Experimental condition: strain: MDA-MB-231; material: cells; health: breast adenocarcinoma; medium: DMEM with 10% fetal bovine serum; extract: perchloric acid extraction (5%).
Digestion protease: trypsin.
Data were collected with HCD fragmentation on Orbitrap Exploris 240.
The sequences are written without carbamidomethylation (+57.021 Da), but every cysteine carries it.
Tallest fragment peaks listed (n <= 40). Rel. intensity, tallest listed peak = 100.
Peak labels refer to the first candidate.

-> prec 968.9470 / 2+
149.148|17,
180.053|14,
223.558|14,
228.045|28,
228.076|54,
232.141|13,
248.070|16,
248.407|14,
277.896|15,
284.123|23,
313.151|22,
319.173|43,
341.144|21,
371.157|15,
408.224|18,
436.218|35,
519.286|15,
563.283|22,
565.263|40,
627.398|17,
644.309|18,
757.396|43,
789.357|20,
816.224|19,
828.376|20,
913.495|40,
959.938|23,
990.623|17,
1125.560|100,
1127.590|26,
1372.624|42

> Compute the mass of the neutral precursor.
M = (m/z − 1.00728) × 2 = 1935.879 Da.

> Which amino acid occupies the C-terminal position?
R, arginine.

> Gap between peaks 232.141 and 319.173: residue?
Gap of 87.032 observed, consistent with residue mass 87.032 for serine (S).

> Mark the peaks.
| m/z | ion |
|---|---|
| 232.141 | y2 |
| 319.173 | y3 |
| 519.286 | y5 |
| 757.396 | y7 |
| 913.495 | y9 |
| 1125.560 | y11 |
| 563.283 | y11 2+ |
| 1372.624 | y13 |
| 828.376 | y16 2+ |
| 436.218 | b5 |
| 565.263 | b6 |
| 408.224 | a5 |
| 959.938 | precursor-H2O 2+ |
| 248.070 | SC internal |
| 284.123 | PGE internal |
| 341.144 | GPGE internal |
| 371.157 | PGES internal |

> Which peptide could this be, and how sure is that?
(-17.03)-QIGPGESCPDGVTHSISGR
Match probability: 0.99
Not ruled out: -

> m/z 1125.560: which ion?
m/z 1125.560 is assigned as y11, that is, the last 11 residues (PDGVTHSISGR), charge 1+.